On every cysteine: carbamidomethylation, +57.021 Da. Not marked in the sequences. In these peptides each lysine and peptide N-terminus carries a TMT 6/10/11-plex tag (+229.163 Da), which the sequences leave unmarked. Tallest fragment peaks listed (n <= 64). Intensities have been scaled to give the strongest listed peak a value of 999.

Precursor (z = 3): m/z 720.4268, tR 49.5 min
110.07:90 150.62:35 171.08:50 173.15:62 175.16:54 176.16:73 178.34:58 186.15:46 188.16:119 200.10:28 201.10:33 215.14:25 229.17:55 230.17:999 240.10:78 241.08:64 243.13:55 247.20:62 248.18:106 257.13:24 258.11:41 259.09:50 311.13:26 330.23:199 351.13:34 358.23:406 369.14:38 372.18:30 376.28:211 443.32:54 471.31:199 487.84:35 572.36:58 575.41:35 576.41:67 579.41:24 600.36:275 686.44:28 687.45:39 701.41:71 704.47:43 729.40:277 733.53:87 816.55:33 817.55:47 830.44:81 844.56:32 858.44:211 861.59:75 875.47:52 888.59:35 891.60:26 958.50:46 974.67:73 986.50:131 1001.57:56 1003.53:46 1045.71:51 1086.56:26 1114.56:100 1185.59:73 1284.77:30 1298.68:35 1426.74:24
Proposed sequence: QLEEEQQALQKK
Chance of being right: 99%
Chemical formula: C86[13C]12H166N21[15N]3O29
Theoretical neutral mass: 2158.2566 Da
Error: +0.9 ppm
Cleavages seen: 11 of 11
Source protein: Tropomyosin beta chain (TPM2, P07951)
Location: 38-49
Annotated peaks: int QA (200.10) | int LE-CO (215.14) | whole tag (230.17) | int EQ-H2O (240.10) | int EE-H2O (241.08) | int LE (243.13) | int QQ (257.13) | int EQ (258.11) | int EE (259.09) | a1 (330.23) | b1 (358.23) | int LEE (372.18) | y1 (376.28) | a2 (443.32) | b2 (471.31) | y4²⁺ (487.84) | a3 (572.36) | b3 (600.36) | a4 (701.41) | b4 (729.40) | y2 (733.53) | a5 (830.44) | y3-NH3 (844.56) | b5 (858.44) | y3 (861.59) | a6 (958.50) | y4 (974.67) | b6 (986.50) | y5 (1045.71) | a7 (1086.56) | b7 (1114.56) | b8 (1185.59) | b9 (1298.68) | b10 (1426.74)

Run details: Biological source: Homo sapiens. Sample details: material: lower extremity artery. Protein digestion was performed with trypsin. The peptide ions were fragmented by HCD; the mass spectrometer was TripleTOF 5600.